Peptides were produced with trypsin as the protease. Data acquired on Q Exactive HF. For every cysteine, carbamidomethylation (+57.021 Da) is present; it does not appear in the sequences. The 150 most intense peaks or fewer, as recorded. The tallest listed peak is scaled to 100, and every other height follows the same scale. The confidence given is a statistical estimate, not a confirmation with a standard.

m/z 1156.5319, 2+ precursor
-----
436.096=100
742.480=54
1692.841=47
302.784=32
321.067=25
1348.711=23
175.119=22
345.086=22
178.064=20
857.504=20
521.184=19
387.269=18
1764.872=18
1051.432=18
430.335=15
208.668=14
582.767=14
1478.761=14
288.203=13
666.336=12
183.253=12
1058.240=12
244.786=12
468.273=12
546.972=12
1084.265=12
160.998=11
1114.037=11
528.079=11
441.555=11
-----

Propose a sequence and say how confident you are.
1) CCDLASQESEFQDIIEVIR, 0.99

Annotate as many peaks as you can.
175.12 y1, 288.20 y2, 321.07 b2, 387.27 y3, 436.10 b3, 666.34 y11-NH3(2+), 742.48 y6, 857.50 y7, 1348.71 y11, 1692.84 y14

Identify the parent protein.
Aspartokinase (HOM3, P10869), residues 72 to 90.

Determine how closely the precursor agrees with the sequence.
That is an error of +1.4 ppm, since the calculated m/z is 1156.5303.